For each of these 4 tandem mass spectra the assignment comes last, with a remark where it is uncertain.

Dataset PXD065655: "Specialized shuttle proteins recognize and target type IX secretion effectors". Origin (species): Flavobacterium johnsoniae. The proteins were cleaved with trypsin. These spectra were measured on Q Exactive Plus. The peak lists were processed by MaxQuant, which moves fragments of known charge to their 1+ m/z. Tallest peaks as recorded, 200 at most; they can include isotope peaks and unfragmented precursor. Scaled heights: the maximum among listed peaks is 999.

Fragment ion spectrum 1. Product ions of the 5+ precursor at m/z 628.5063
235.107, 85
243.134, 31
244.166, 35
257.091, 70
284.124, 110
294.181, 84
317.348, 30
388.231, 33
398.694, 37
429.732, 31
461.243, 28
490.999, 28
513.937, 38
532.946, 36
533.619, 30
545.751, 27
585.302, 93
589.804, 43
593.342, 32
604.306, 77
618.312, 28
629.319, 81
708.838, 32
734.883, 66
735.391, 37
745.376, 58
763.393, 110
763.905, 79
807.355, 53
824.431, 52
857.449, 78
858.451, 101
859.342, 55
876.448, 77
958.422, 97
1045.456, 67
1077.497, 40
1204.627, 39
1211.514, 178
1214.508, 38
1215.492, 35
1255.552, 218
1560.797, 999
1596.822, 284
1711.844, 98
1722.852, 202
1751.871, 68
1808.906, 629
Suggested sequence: WSVSGDREDAAGVPDAPSHFQH[Carbamidomethyl]TAGLVFK
Assignment confidence: 25%
Alternatives: WSVSGDREDAAGVPDAPSH[Carbamidomethyl]FQHTAGLVFK, 5%
Peak assignments, taking the likeliest candidate: 284.124 [internal PDA] | 294.181 [y2] | 532.946 [y14^3+] | 763.393 [y13^2+] | 807.355 [b16^2+] | 1204.627 [y10] | 1214.508 [b12-17] | 1596.822 [y14] | 1711.844 [y15] | 1808.906 [y16]

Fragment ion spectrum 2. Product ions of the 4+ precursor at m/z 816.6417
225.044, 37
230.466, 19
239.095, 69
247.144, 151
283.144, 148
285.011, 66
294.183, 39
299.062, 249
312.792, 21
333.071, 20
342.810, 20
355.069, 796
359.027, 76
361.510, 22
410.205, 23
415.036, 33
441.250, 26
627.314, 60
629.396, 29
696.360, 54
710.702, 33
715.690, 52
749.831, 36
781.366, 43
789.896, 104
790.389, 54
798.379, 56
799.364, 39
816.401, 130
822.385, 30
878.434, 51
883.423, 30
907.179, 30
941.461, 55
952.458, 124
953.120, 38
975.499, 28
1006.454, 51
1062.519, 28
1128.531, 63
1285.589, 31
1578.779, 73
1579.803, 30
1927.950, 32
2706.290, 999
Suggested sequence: FVYFPDENHWVLHPQNAQVWQGEFFK picked at isotope +1
Assignment confidence: 65%
Alternatives: FVYFPDEN[Deamidated]HWVLHPQNAQVWQGEFFK, 25%
Taxon: Flavobacterium johnsoniae
Peak assignments, taking the likeliest candidate: 247.144 [b2] | 294.183 [y2] | 410.205 [b3] | 441.250 [y3] | 627.314 [y5] | 781.366 [y13-17^2+] | 789.896 [y13^2+] | 816.401 [precursor^4+] | 941.461 [y7] | 1578.779 [y13] | 1927.950 [y16] | 2706.290 [y22]

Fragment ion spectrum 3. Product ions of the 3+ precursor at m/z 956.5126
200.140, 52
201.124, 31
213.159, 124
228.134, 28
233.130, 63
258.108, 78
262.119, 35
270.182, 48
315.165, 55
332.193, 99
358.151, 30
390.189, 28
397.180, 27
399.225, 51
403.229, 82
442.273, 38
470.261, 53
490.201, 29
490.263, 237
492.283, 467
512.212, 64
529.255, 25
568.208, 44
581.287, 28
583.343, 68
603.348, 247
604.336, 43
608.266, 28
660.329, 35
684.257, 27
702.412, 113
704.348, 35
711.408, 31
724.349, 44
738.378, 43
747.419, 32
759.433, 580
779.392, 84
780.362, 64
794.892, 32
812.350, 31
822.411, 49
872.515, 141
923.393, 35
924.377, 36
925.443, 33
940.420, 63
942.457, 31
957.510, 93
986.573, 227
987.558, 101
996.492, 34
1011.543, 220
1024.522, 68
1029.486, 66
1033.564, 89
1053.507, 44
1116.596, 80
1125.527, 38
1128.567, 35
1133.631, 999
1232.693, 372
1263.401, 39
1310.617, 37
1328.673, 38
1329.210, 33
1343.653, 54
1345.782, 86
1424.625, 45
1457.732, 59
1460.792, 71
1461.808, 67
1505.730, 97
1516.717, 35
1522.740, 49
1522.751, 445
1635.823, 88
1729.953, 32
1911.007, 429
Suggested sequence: unidentified

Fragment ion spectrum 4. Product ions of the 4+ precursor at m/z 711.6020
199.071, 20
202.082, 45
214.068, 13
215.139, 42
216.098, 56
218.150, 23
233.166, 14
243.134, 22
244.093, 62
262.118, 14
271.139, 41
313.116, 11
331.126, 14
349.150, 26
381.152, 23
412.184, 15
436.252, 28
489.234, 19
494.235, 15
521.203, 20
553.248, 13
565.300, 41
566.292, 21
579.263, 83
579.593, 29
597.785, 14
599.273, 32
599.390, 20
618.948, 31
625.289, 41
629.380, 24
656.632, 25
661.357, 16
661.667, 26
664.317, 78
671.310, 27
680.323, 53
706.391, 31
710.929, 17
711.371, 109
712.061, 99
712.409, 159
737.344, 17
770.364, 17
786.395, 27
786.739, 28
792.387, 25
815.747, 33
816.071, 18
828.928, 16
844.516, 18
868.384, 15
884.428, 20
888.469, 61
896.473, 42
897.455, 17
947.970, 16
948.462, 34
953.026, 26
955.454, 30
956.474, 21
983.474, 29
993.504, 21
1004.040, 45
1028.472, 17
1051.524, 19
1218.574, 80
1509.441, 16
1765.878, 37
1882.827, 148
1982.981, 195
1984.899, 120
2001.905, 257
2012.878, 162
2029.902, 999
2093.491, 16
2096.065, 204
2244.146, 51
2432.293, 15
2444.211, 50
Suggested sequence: GVNESNFLAQQSLKDEKFQN[Deamidated]EAFAK
Assignment confidence: 98%
Modifications: deamidation on N20; Elemental formula: C125H191N33O43; Taxon: Flavobacterium johnsoniae; Residues the ladder does not order: G1-N3, N6-F7, Q10-K14, D15-K17, F18-Q19, A22-F23, A24-K25
Peak assignments: 218.150 [y2] | 271.139 [b3] | 313.116 [internal NES-18] | 331.126 [internal NES] | 349.150 [internal SNF] | 436.252 [y4] | 565.300 [y5] | 597.785 [y10-18^2+] | 661.667 [y17^3+] | 664.317 [y11^2+] | 680.323 [y6] | 786.395 [y20^3+] | 947.970 [y16-17^2+] | 948.462 [precursor^3+] | 955.454 [y8] | 956.474 [y16^2+] | 983.474 [y17-17^2+] | 1765.878 [y15-18] | 1982.981 [y17] | 2096.065 [y18] | 2444.211 [y21]